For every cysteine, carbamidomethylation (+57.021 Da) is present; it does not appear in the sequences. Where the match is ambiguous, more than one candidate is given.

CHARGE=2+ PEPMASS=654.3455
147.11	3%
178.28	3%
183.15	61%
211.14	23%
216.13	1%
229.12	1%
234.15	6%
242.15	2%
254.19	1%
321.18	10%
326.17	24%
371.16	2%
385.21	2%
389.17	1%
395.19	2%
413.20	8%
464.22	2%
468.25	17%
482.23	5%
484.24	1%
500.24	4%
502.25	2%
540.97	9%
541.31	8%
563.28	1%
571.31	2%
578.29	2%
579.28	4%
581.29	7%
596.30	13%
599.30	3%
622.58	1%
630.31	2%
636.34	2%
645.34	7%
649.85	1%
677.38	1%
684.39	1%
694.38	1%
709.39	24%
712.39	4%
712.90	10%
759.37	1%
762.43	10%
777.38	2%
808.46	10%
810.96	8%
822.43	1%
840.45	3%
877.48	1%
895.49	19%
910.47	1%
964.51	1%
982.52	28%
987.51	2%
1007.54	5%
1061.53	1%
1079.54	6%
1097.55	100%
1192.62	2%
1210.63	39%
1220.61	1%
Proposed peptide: PLDSSVLQFSSK
ID confidence: confident
Formula: C58H94N14O20 | Theoretical neutral mass: 1306.6769 Da | Share of listed intensity explained: 86% | Backbone bonds with an ion: 11 of 11 | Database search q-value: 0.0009 | Protein match: MORC family CW-type zinc finger protein 4 (MORC4, Q8TE76) | Protein positions: 552-563 | Taxon: Homo sapiens | Neutral mass: 1306.676 Da | Order not shown by the fragments: none
Peak annotations:
147.11 → y1
183.15 → a2
211.14 → b2
216.13 → y2-H2O
229.12 → int(LD)
234.15 → y2
242.15 → int(LQ)
321.18 → y3
326.17 → b3
385.21 → a4
389.17 → int(DSSV)
395.19 → b4-H2O
413.20 → b4
468.25 → y4
482.23 → b5-H2O
500.24 → b5
571.31 → a6
578.29 → y5-H2O
579.28 → y5-NH3
581.29 → b6-H2O
596.30 → y5
599.30 → b6
645.34 → precursor-H2O^2
684.39 → a7
694.38 → b7-H2O
709.39 → y6
712.39 → b7
808.46 → y7
822.43 → b8-H2O
840.45 → b8
877.48 → y8-H2O
895.49 → y8
964.51 → y9-H2O
982.52 → y9
987.51 → b9
1079.54 → y10-H2O
1097.55 → y10
1192.62 → y11-H2O
1210.63 → y11

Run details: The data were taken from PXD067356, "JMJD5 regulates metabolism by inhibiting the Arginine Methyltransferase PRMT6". Organisms in this study: Homo sapiens and Mus musculus. Sample details: genotype: JMJD5 wild type. Protease: trypsin. MS/MS on Orbitrap Fusion Lumos, fragmentation by HCD.